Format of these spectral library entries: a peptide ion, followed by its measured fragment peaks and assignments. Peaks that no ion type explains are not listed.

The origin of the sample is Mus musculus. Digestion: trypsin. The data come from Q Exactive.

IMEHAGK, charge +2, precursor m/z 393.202
m/z = 86.097 RelativeIntensity = 100 assignment = Imm-L/I; m/z = 84.082 RelativeIntensity = 22 assignment = Imm-K-NH3; m/z = 129.103 RelativeIntensity = 18 assignment = y1-H2O; m/z = 110.072 RelativeIntensity = 16 assignment = Imm-H; m/z = 217.137 RelativeIntensity = 16 assignment = a2; m/z = 672.314 RelativeIntensity = 15 assignment = y6; m/z = 541.273 RelativeIntensity = 9 assignment = y5; m/z = 147.113 RelativeIntensity = 9 assignment = y1;
m/z = 275.171 RelativeIntensity = 8 assignment = y3; m/z = 398.149 RelativeIntensity = 8 assignment = internal MEH; m/z = 412.231 RelativeIntensity = 7 assignment = y4; m/z = 209.103 RelativeIntensity = 6 assignment = internal HA; m/z = 267.109 RelativeIntensity = 6 assignment = internal EH; m/z = 104.053 RelativeIntensity = 5 assignment = Imm-M; m/z = 130.086 RelativeIntensity = 4 assignment = y1-NH3; m/z = 84.045 RelativeIntensity = 4 assignment = Imm-E-H2O;
m/z = 338.145 RelativeIntensity = 4 assignment = internal EHA; m/z = 204.135 RelativeIntensity = 3 assignment = y2; m/z = 523.267 RelativeIntensity = 3 assignment = y5-H2O; m/z = 469.189 RelativeIntensity = 3 assignment = internal MEHA; m/z = 249.099 RelativeIntensity = 3 assignment = internal EH-H2O; m/z = 336.661 RelativeIntensity = 2 assignment = y6++; m/z = 320.135 RelativeIntensity = 2 assignment = internal EHA-H2O; m/z = 181.109 RelativeIntensity = 1 assignment = internal HA-CO;
m/z = 245.132 RelativeIntensity = 1 assignment = b2
Reliability: 0.99

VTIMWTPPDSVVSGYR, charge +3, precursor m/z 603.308
m/z = 581.304 RelativeIntensity = 100 assignment = y5; m/z = 482.236 RelativeIntensity = 98 assignment = y4; m/z = 538.773 RelativeIntensity = 77 assignment = y10++; m/z = 979.487 RelativeIntensity = 64 assignment = y9; m/z = 296.197 RelativeIntensity = 42 assignment = b3-H2O; m/z = 201.123 RelativeIntensity = 37 assignment = b2; m/z = 767.401 RelativeIntensity = 36 assignment = y7; m/z = 395.204 RelativeIntensity = 30 assignment = y3;
m/z = 882.435 RelativeIntensity = 27 assignment = y8; m/z = 136.076 RelativeIntensity = 27 assignment = Imm-Y; m/z = 310.140 RelativeIntensity = 26 assignment = internal PPD; m/z = 175.119 RelativeIntensity = 25 assignment = y1; m/z = 159.092 RelativeIntensity = 21 assignment = Imm-W; m/z = 1076.548 RelativeIntensity = 21 assignment = y10; m/z = 397.174 RelativeIntensity = 20 assignment = internal PPDS; m/z = 490.246 RelativeIntensity = 18 assignment = y9++;
m/z = 173.129 RelativeIntensity = 16 assignment = a2; m/z = 213.087 RelativeIntensity = 16 assignment = internal PD; m/z = 183.112 RelativeIntensity = 14 assignment = b2-H2O; m/z = 529.769 RelativeIntensity = 10 assignment = y10-H2O++; m/z = 314.208 RelativeIntensity = 9 assignment = b3; m/z = 187.108 RelativeIntensity = 8 assignment = internal SV; m/z = 680.378 RelativeIntensity = 8 assignment = y6; m/z = 419.175 RelativeIntensity = 7 assignment = internal MWT;
m/z = 159.113 RelativeIntensity = 6 assignment = internal SV-CO; m/z = 732.377 RelativeIntensity = 6 assignment = b6; m/z = 321.155 RelativeIntensity = 6 assignment = y2-NH3; m/z = 300.120 RelativeIntensity = 6 assignment = internal PDS; m/z = 631.330 RelativeIntensity = 6 assignment = b5; m/z = 217.138 RelativeIntensity = 6 assignment = internal IM-CO; m/z = 282.108 RelativeIntensity = 5 assignment = internal PDS-H2O; m/z = 171.113 RelativeIntensity = 5 assignment = internal TP-CO;
m/z = 215.140 RelativeIntensity = 5 assignment = internal TI; m/z = 318.128 RelativeIntensity = 5 assignment = internal MW; m/z = 158.093 RelativeIntensity = 5 assignment = y1-NH3; m/z = 401.166 RelativeIntensity = 5 assignment = internal MWT-H2O; m/z = 199.108 RelativeIntensity = 5 assignment = internal TP; m/z = 245.131 RelativeIntensity = 4 assignment = internal IM
Reliability: 0.99

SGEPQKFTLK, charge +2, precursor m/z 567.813
m/z = 86.097 RelativeIntensity = 100 assignment = Imm-L/I; m/z = 129.103 RelativeIntensity = 70 assignment = y1-H2O; m/z = 102.056 RelativeIntensity = 69 assignment = Imm-E; m/z = 431.265 RelativeIntensity = 61 assignment = y7++; m/z = 84.082 RelativeIntensity = 53 assignment = Imm-K-NH3; m/z = 145.061 RelativeIntensity = 48 assignment = b2; m/z = 147.113 RelativeIntensity = 46 assignment = y1; m/z = 861.519 RelativeIntensity = 43 assignment = y7;
m/z = 130.087 RelativeIntensity = 34 assignment = y1-NH3; m/z = 84.045 RelativeIntensity = 27 assignment = Imm-E-H2O; m/z = 101.072 RelativeIntensity = 18 assignment = Imm-Q; m/z = 117.066 RelativeIntensity = 13 assignment = a2; m/z = 260.197 RelativeIntensity = 13 assignment = y2; m/z = 120.081 RelativeIntensity = 8 assignment = Imm-F; m/z = 274.103 RelativeIntensity = 8 assignment = b3; m/z = 636.407 RelativeIntensity = 7 assignment = y5;
m/z = 486.777 RelativeIntensity = 7 assignment = y8-H2O++; m/z = 508.317 RelativeIntensity = 6 assignment = y4; m/z = 354.216 RelativeIntensity = 5 assignment = internal PQK
Reliability: 0.99

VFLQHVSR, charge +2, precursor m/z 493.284
m/z = 86.097 RelativeIntensity = 100 assignment = Imm-L/I; m/z = 120.081 RelativeIntensity = 62 assignment = Imm-F; m/z = 72.082 RelativeIntensity = 60 assignment = Imm-V; m/z = 175.119 RelativeIntensity = 33 assignment = y1; m/z = 110.072 RelativeIntensity = 25 assignment = Imm-H; m/z = 219.150 RelativeIntensity = 23 assignment = a2; m/z = 739.424 RelativeIntensity = 19 assignment = y6; m/z = 101.072 RelativeIntensity = 17 assignment = Imm-Q;
m/z = 247.145 RelativeIntensity = 17 assignment = b2; m/z = 498.280 RelativeIntensity = 17 assignment = y4; m/z = 84.045 RelativeIntensity = 12 assignment = Imm-Q-NH3; m/z = 626.338 RelativeIntensity = 10 assignment = y5; m/z = 443.752 RelativeIntensity = 8 assignment = y7++; m/z = 361.222 RelativeIntensity = 6 assignment = y3; m/z = 158.093 RelativeIntensity = 6 assignment = y1-NH3; m/z = 370.214 RelativeIntensity = 6 assignment = y6++;
m/z = 609.310 RelativeIntensity = 6 assignment = y5-NH3; m/z = 305.161 RelativeIntensity = 6 assignment = y5-NH3++; m/z = 112.088 RelativeIntensity = 5 assignment = Imm-R-NH3; m/z = 262.151 RelativeIntensity = 5 assignment = y2; m/z = 304.666 RelativeIntensity = 5 assignment = b5-NH3++; m/z = 249.645 RelativeIntensity = 4 assignment = y4++; m/z = 237.135 RelativeIntensity = 2 assignment = internal HV
Reliability: 0.99